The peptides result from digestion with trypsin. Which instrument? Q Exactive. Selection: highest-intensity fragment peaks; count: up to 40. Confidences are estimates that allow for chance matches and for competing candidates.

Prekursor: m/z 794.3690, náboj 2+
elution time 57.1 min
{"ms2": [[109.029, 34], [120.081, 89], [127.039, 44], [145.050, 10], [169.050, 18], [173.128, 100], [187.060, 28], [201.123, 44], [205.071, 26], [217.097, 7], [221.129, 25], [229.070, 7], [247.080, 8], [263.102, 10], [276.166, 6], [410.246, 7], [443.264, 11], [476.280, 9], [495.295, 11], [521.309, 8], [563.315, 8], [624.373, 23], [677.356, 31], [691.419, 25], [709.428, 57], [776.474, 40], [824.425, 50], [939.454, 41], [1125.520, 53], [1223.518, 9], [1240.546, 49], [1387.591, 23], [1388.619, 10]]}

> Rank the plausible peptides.
SLFDGEDFNSSITR (99%)

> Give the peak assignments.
{"a2": 173.128, "immonium F": 120.081, "y10": 1125.520, "y7": 824.425, "y11": 1240.546, "b2": 201.123, "y8": 939.454, "y6": 677.356, "internal-FD": 263.102, "y4": 476.280, "y11-NH3": 1223.518, "y5": 563.315, "y2": 276.166}

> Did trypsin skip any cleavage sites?
The peptide contains none.